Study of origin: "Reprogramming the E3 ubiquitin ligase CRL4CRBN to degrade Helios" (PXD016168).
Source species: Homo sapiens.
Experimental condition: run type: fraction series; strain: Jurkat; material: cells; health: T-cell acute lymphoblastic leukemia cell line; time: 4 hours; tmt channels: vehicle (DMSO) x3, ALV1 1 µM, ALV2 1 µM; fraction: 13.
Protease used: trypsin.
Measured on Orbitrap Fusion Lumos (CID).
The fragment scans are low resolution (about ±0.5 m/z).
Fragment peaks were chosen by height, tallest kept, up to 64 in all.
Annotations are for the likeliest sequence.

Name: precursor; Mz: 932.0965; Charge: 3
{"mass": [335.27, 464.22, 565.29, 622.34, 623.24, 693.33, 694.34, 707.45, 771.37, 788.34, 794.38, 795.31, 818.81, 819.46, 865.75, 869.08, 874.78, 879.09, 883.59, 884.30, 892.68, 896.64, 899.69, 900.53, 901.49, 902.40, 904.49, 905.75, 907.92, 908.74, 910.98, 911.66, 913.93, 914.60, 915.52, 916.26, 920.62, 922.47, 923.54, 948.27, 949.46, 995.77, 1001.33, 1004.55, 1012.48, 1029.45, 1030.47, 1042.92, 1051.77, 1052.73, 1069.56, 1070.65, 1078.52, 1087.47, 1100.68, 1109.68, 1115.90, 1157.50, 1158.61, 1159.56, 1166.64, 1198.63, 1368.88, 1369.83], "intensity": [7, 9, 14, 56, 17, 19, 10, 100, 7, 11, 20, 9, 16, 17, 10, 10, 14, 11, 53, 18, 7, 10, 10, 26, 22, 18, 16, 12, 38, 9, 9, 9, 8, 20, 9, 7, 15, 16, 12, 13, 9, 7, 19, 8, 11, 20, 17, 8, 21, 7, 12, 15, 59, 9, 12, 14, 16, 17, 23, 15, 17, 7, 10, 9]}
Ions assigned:
335.27 y2 +C[+57.0215]R
565.29 y4 +TE
622.34 y5 +G
693.33 y6 +A
794.38 y7 +T
922.47 y9 +GA
1069.56 y10 +F
818.81 y16(2+)
883.59 y17(2+) +E
788.34 b7
1029.45 b9 +LQ
1158.61 b10 +E
1001.33 b19(2+)
1115.90 b22(2+) +TAG
904.49 y9-H2O
995.77 y19-NH3(2+)
771.37 b7-NH3
1012.48 b9-NH3
464.22 y3 or b4
1051.77 b20(2+) or y20-H2O(2+)
623.24 y5 13C
694.34 y6 13C
795.31 y7 13C
923.54 y9 13C
1030.47 b9 13C
1159.56 b10 13C
Shortlist:
1. SSEC[+57.0215]NPLLQEPIASAQFGATAGTEC[+57.0215]R	firm, 99%
Elemental formula: C115H184N34O43S2; Calculated monoisotopic mass: 2793.2698 Da; Precursor mass error: -0.8 ppm; Share of listed intensity explained: 42%; Bonds covered: 10 of 25; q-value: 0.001; Protein: Methyl-CpG-binding domain protein 4 (MBD4, O95243); Residues: 58-83; Organism: Homo sapiens; Neutral mass: 2793.268 Da; Residues the ladder does not order: S1-L7, L8-Q9, P11-Q16, G18-A19, T23-E24, C25-R26